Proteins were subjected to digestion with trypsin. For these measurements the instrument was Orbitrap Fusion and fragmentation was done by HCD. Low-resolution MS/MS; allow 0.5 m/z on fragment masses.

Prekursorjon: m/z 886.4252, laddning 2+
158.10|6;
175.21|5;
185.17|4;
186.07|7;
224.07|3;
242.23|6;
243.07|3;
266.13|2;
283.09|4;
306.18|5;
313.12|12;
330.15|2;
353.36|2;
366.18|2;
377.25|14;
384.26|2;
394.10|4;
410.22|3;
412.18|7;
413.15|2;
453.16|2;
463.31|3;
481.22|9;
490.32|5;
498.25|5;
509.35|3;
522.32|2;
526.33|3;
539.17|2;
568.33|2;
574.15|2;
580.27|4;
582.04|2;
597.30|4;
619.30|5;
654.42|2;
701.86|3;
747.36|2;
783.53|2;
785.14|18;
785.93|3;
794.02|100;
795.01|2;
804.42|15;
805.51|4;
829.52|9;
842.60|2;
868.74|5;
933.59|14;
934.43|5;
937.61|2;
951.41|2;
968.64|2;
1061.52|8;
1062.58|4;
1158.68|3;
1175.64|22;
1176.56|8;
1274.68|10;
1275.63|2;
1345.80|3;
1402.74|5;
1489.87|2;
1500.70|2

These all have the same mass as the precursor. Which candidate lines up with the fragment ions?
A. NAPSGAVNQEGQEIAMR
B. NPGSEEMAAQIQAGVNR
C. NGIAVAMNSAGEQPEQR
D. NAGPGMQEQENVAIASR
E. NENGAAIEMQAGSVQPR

Select A (NAPSGAVNQEGQEIAMR). b and y ions matched in the spectrum: 22 for A, 4 for B, 4 for C, 6 for D and 4 for E.

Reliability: 99%
Peak labels: 794.02 [y15 2+], 1175.64 [y10], 785.14 [y15-H2O 2+], 804.42 [y7], 933.59 [y8], 377.25 [y3], 1274.68 [y11], 829.52 [y16 2+], 481.22 [b6-NH3], 1061.52 [y9], 1176.56 [y10 M+1], 186.07 [b2], 619.30 [y5], 175.21 [y1], 306.18 [y2], 490.32 [y4], 1402.74 [y13], 498.25 [b6], 934.43 [y8 M+1], 1062.58 [y9 M+1], 805.51 [y7 M+1], 580.27 [b7-NH3], 597.30 [b7], 283.09 [b3], 701.86 [y13 2+], 410.22 [b5-NH3], 1345.80 [y12], 1489.87 [y14], 266.13 [b3-NH3], 1275.63 [y11 M+1], 951.41 [b10-NH3], 747.36 [y6]